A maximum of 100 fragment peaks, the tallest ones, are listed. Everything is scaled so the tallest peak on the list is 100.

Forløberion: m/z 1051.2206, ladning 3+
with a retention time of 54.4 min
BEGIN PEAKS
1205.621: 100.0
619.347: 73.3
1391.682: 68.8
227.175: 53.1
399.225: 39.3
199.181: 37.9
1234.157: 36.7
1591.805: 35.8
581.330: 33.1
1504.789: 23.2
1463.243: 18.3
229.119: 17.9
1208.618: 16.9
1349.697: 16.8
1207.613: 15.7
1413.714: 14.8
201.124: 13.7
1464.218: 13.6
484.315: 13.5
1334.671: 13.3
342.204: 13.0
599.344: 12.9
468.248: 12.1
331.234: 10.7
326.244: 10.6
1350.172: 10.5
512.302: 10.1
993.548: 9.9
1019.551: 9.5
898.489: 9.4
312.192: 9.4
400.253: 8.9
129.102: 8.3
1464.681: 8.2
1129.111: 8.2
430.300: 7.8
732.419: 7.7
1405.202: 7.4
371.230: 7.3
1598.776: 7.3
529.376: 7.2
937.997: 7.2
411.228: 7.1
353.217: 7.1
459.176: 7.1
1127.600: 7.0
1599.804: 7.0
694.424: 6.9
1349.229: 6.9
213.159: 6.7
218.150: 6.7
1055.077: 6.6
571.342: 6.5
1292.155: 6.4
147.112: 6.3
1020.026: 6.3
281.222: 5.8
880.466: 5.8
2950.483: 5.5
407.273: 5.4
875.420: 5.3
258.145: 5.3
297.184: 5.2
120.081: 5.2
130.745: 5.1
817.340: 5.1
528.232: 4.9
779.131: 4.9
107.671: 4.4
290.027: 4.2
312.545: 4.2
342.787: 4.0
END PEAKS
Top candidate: LLVEDDPNFGIVLKDYLGMNNFDVVLAK (strong)
Share of listed intensity explained: 30%
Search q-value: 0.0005
Termini: one end was not made by the enzyme
Order taken from the database: E4-D6, P7-F9, G10-K14, D15-L17, G18-M19, N20-D23
Labelled peaks:
| m/z | ion |
|---|---|
| 147.11 | y1 +K |
| 218.15 | y2 +A |
| 331.23 | y3 +L |
| 430.30 | y4 +V |
| 529.38 | y5 +V |
| 1019.55 | y9 |
| 1207.61 | y11 +GM |
| 1598.78 | y14 +DYL |
| 1055.08 | y19^2+ |
| 1234.16 | y22^2+ +PNF |
| 1413.71 | y25^2+ +EDD |
| 1463.24 | y26^2+ +V |
| 227.18 | b2 +LL |
| 326.24 | b3 +V |
| 129.10 | y1-H2O |
| 201.12 | y2-NH3 |
| 1405.20 | y25-NH3^2+ |
| 199.18 | a2 |
| 342.20 | int LVE |
| 120.08 | imm F |
| 1208.62 | y11 M+1 |

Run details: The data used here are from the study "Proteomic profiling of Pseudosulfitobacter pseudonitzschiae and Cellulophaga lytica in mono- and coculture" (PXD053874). Species listed for the study: Cellulophaga lytica and Pseudosulfitobacter pseudonitzschiae. The sample: material: cells from agar colonies; medium: RMAR agar (1.2% agar). Proteins were subjected to digestion with trypsin. MS2 spectra: HCD, acquired on Orbitrap Exploris 480.